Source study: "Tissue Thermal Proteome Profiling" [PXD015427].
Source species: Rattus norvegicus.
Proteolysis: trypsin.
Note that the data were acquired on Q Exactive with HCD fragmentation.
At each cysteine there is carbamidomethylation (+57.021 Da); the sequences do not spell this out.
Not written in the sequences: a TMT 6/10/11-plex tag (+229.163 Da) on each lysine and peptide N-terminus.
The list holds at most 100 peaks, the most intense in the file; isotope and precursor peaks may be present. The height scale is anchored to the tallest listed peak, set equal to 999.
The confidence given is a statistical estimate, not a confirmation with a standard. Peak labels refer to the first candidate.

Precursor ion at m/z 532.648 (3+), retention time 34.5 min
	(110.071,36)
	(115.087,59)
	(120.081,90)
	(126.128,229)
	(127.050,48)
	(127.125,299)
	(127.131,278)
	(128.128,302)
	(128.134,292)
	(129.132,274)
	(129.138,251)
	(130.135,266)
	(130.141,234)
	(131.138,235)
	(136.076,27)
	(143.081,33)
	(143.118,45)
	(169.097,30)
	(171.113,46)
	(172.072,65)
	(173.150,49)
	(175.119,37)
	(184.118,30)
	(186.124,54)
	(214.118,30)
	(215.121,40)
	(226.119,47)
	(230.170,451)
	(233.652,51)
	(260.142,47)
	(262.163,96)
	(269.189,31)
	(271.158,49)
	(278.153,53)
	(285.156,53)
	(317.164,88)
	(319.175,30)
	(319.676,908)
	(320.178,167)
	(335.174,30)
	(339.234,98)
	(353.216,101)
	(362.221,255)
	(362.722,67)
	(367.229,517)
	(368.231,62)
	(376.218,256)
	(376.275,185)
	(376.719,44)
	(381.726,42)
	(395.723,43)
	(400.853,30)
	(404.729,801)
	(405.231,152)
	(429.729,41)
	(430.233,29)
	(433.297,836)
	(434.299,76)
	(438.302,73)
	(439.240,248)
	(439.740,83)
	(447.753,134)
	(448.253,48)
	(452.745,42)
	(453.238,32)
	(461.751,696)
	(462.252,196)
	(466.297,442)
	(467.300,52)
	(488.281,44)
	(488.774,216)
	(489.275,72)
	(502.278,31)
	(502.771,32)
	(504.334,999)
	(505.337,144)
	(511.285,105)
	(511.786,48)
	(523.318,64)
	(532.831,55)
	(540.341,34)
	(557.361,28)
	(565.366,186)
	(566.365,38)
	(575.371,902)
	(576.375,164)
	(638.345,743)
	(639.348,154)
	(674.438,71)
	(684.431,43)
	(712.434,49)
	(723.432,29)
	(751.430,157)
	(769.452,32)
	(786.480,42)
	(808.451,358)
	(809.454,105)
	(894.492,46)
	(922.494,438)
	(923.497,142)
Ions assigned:
376.275,y1
433.297,y2
504.334,y3
575.371,y4
674.438,y5
367.229,b1
184.118,b1++
466.297,b2
233.652,b2++
523.318,b3
262.163,b3++
638.345,b4
319.676,b4++
751.430,b5
376.218,b5++
808.451,b6
404.729,b6++
922.494,b7
461.751,b7++
511.285,b8++
557.361,y4-H2O
395.723,b6-H2O++
452.745,b7-H2O++
453.238,b7-NH3++
502.278,b8-H2O++
502.771,b8-NH3++
339.234,a1
438.302,a2
723.432,a5
115.087,int AA-CO
143.081,int AA
143.118,int LG-CO
171.113,int LG
172.072,int GN
186.124,int NV-CO
214.118,int NV
285.156,int LGN
110.071,imm. H
230.170,cleaved tag
126.128,tag reporter
127.125,tag reporter
127.131,tag reporter
128.128,tag reporter
128.134,tag reporter
129.132,tag reporter
129.138,tag reporter
130.135,tag reporter
130.141,tag reporter
131.138,tag reporter
320.178,b4++ isotope
368.231,b1 isotope
376.719,b5++ isotope
405.231,b6++ isotope
434.299,y2 isotope
462.252,b7++ isotope
467.300,b2 isotope
505.337,y3 isotope
511.786,b8++ isotope
576.375,y4 isotope
639.348,b4 isotope
809.454,b6 isotope
923.497,b7 isotope
Best match: HVGDLGNVAAGK, confident, 99%
Formula: C64[13C]8H120N18[15N]2O20; Share of listed intensity explained: 84%; Backbone bonds with an ion: 11 of 11; Precursor neutral mass: 1594.922 Da